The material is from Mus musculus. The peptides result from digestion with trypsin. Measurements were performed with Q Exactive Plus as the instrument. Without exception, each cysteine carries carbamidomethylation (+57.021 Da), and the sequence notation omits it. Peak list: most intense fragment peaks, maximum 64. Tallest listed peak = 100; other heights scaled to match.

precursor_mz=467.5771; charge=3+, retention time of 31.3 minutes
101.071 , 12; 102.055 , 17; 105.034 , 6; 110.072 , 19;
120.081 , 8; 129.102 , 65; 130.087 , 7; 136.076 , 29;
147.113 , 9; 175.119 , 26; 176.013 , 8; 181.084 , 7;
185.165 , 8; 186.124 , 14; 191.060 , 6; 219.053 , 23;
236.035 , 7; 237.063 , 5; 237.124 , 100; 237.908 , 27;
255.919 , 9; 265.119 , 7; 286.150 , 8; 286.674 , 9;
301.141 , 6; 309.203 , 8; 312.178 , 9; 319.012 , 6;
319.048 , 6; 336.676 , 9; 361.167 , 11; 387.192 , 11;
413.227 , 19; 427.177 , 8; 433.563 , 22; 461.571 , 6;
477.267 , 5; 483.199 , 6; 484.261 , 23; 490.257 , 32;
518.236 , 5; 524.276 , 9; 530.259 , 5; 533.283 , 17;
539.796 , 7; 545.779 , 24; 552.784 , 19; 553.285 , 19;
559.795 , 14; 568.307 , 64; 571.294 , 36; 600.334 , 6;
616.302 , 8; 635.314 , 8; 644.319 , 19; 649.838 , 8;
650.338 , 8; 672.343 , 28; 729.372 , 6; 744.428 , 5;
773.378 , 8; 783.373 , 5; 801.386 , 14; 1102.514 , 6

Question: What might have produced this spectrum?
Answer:
1. IGKDSVETSATHR (0.99)

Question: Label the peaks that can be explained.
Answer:
immonium E	102.055
immonium H	110.072
y1	175.119
y5^2	286.150
y2	312.178
y6^2	336.676
y3	413.227
prec-H2O^3	461.571
y4	484.261
y5-H2O	553.285
y5	571.294
b6	600.334
y12-H2O^2	635.314
y12^2	644.319
y6	672.343
b7	729.372
y7-H2O	783.373
y7	801.386
y10	1102.514

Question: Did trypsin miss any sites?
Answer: The peptide has 1, after K3.

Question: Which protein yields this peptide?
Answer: Dystonin (Dst, Q91ZU6), residues 3931 to 3943.

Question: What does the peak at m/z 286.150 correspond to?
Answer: Peak m/z 286.150 -> y5^2: the last 5 residues (SATHR), charge 2+.